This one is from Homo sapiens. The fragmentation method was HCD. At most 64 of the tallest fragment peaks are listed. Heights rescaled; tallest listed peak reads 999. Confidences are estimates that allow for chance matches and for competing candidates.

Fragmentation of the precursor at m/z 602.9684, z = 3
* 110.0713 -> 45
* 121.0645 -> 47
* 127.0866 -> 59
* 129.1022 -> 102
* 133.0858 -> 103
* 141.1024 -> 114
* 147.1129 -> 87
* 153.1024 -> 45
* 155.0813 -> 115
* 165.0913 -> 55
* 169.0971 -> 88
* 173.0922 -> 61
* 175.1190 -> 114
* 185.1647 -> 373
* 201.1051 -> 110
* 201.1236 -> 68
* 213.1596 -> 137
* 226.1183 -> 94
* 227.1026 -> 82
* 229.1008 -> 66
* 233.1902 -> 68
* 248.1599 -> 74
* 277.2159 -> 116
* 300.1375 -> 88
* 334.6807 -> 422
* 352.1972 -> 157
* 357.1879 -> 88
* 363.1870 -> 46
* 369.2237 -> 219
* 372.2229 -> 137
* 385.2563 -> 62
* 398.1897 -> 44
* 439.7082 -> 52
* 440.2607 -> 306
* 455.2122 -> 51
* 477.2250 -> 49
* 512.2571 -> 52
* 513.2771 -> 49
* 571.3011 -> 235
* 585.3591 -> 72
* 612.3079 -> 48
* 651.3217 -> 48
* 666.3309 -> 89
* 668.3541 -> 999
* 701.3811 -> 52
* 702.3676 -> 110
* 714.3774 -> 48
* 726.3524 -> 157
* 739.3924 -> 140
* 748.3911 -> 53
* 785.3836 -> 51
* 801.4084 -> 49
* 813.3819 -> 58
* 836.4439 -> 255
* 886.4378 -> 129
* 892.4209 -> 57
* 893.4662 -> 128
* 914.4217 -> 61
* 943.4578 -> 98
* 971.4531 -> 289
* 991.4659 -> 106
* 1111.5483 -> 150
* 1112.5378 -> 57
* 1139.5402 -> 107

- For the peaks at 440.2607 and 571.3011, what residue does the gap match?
  The step is 131.0404; methionine (M) has residue mass 131.0405 and matches it.

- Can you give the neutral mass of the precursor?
  1805.883 Da, calculated as (m/z − 1.00728) × 3.

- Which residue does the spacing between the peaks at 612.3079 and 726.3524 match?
  A gap of 114.0445 fits asparagine (N), residue mass 114.0429.

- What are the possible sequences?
  AERPGTNSTGPAPMAPPR (prob. 99%)

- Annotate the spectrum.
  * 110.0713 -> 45 [?]
* 121.0645 -> 47 [?]
* 127.0866 -> 59 [int PG-CO]
* 129.1022 -> 102 [?]
* 133.0858 -> 103 [?]
* 141.1024 -> 114 [int PA-CO]
* 147.1129 -> 87 [?]
* 153.1024 -> 45 [?]
* 155.0813 -> 115 [int PG]
* 165.0913 -> 55 [?]
* 169.0971 -> 88 [int PA]
* 173.0922 -> 61 [a2]
* 175.1190 -> 114 [y1]
* 185.1647 -> 373 [?]
* 201.1051 -> 110 [int PM-CO]
* 201.1236 -> 68 [?]
* 213.1596 -> 137 [?]
* 226.1183 -> 94 [int GPA]
* 227.1026 -> 82 [?]
* 229.1008 -> 66 [int PM]
* 233.1902 -> 68 [?]
* 248.1599 -> 74 [?]
* 277.2159 -> 116 [?]
* 300.1375 -> 88 [int APM]
* 334.6807 -> 422 [y6(2+)]
* 352.1972 -> 157 [y3-NH3]
* 357.1879 -> 88 [b3]
* 363.1870 -> 46 [?]
* 369.2237 -> 219 [y3]
* 372.2229 -> 137 [?]
* 385.2563 -> 62 [?]
* 398.1897 -> 44 [b8-H2O(2+)]
* 439.7082 -> 52 [?]
* 440.2607 -> 306 [y4]
* 455.2122 -> 51 [?]
* 477.2250 -> 49 [b10-H2O(2+)]
* 512.2571 -> 52 [?]
* 513.2771 -> 49 [?]
* 571.3011 -> 235 [y5]
* 585.3591 -> 72 [?]
* 612.3079 -> 48 [b6]
* 651.3217 -> 48 [y6-NH3]
* 666.3309 -> 89 [?]
* 668.3541 -> 999 [y6]
* 701.3811 -> 52 [?]
* 702.3676 -> 110 [?]
* 714.3774 -> 48 [?]
* 726.3524 -> 157 [b7]
* 739.3924 -> 140 [y7]
* 748.3911 -> 53 [?]
* 785.3836 -> 51 [a8]
* 801.4084 -> 49 [?]
* 813.3819 -> 58 [b8]
* 836.4439 -> 255 [y8]
* 886.4378 -> 129 [?]
* 892.4209 -> 57 [?]
* 893.4662 -> 128 [y9]
* 914.4217 -> 61 [?]
* 943.4578 -> 98 [a10]
* 971.4531 -> 289 [b10]
* 991.4659 -> 106 [?]
* 1111.5483 -> 150 [a12]
* 1112.5378 -> 57 [?]
* 1139.5402 -> 107 [b12]